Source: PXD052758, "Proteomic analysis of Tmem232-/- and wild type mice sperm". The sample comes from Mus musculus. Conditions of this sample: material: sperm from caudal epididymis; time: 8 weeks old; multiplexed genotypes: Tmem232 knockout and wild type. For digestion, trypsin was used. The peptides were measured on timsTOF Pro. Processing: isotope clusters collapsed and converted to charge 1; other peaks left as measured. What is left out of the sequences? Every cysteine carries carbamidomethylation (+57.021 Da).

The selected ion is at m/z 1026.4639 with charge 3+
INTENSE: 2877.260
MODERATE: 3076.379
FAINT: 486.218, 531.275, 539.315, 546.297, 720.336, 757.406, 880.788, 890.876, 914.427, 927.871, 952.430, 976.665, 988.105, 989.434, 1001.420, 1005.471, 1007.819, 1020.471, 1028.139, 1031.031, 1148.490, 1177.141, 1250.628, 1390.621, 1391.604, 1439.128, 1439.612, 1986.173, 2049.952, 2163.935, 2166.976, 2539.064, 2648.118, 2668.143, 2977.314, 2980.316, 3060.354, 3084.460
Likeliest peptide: VTPIQDEMDFLTTYNQHYNYCPATR
Certainty: about even
Other possibilities: none
Measured neutral mass: 3076.370 Da
Matched peaks: internal-IQDE at 486.218, b5 at 539.315, b8 at 914.427, parent-H2O+++ at 1020.471, y22++ at 1390.621, y23++ at 1439.128, y17 at 2163.935, y20 at 2539.064, y23 at 2877.260